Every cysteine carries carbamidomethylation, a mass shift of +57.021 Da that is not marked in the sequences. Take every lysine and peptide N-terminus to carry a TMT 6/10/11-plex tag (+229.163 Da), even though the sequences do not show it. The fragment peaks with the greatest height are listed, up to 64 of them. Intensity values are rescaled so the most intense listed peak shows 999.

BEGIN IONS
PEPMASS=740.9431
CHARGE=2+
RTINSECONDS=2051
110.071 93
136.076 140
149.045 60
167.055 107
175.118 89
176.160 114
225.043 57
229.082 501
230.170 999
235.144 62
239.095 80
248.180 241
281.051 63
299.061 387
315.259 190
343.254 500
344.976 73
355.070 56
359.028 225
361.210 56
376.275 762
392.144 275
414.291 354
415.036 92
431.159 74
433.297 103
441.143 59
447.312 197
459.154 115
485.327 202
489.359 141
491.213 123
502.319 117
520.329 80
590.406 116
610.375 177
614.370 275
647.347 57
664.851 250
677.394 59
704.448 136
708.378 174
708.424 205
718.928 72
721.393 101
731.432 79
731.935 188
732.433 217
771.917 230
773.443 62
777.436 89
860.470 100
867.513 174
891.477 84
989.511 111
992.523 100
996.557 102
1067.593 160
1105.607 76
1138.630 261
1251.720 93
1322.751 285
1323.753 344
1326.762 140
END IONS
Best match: LAAEYNTLK (confident, 99%)
Mass error: +0.9 ppm
Explained intensity: 47%
Order not fixed by the main ion series: none
Marked peaks: 376.275 y1; 489.359 y2; 590.406 y3; 704.448 y4; 867.513 y5; 996.557 y6; 1067.593 y7; 1138.630 y8; 343.254 b1; 414.291 b2; 485.327 b3; 614.370 b4; 777.436 b5; 891.477 b6; 992.523 b7; 1105.607 b8; 315.259 a1; 731.935 precursor-H2O++; 732.433 precursor-NH3++; 136.076 imm Y; 230.170 intact tag

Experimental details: The sample comes from Oceanidesulfovibrio marinus. Experimental condition: run type: fraction series; strain: CS1; material: cells. Proteins were proteolysed with trypsin. Spectra from Q Exactive Plus, fragmentation method HCD.